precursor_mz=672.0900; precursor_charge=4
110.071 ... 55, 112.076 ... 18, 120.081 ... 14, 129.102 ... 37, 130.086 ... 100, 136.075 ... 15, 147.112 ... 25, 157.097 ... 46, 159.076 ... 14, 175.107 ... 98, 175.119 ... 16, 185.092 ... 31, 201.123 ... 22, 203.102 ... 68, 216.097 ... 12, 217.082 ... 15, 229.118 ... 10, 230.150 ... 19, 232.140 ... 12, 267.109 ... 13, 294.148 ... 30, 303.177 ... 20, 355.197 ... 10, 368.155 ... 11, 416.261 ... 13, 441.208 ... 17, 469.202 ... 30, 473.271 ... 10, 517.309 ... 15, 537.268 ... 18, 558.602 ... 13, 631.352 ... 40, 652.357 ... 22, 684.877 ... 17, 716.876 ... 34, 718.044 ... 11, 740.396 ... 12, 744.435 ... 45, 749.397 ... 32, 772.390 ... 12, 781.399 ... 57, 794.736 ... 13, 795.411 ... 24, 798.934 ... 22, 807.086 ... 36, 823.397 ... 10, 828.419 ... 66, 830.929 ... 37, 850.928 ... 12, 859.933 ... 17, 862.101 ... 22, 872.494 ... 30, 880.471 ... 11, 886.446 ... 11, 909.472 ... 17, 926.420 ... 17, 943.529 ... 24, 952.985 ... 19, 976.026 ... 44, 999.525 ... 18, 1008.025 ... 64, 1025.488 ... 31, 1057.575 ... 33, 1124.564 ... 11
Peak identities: 147.112 (y1 +K) | 294.148 (y2 +M[+15.9949]) | 537.268 (y5 +GSV) | 652.357 (y12^2) | 716.876 (y13^2 +E) | 781.399 (y14^2 +E) | 830.929 (y15^2 +V) | 880.471 (y16^2 +V) | 1008.025 (y19^2 +PSA) | 718.044 (y20^3 +H) | 794.736 (y22^3 +TE) | 828.419 (y23^3 +T) | 862.101 (y24^3 +T) | 203.102 (b2 +TT) | 926.420 (b9) | 1025.488 (b10 +V) | 1124.564 (b11 +V) | 129.102 (y1-H2O) | 130.086 (y1-NH3) | 230.150 (y2-CH4SO) | 473.271 (y5-CH4SO) | 684.877 (y13-CH4SO^2) | 749.397 (y14-CH4SO^2) | 772.390 (y14-H2O^2) | 798.934 (y15-CH4SO^2) | 976.026 (y19-CH4SO^2) | 185.092 (b2-H2O) | 175.107 (a2) | 159.076 (internal SA) | 201.123 (internal VE-CO) | 229.118 (internal VE) | 267.109 (internal EH) | 355.197 (internal PSAV) | 368.155 (internal TEH) | 469.202 (internal TTEH) | 110.071 (Imm-H)
Putative peptide: TTTTEHPSAVVEETERPGIIGSVM[+15.9949]K 99%
Modifications: oxidation on M24; Precursor mass error: -0.7 ppm; Cleavages seen: 13 of 24; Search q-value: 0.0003; From protein: BnaCnng32920D protein (BnaCnng32920D, A0A078J5N2); Position in protein: 44-68; Organism: Brassica napus; Neutral mass: 2684.331 Da; Order not fixed by the main ion series: T4-E5, P7-A9, T14-I20, G21-V23

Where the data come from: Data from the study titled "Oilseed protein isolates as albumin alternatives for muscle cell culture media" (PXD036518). Experimental condition: organism: Brassica napus; material: rapeseed protein isolate; extract: alkaline extraction, acid precipitation, soluble at pH 7.2, ultrafiltration 3 kDa. Digestion protease: trypsin. Mass spectrometer Orbitrap Exploris 480, fragmentation HCD.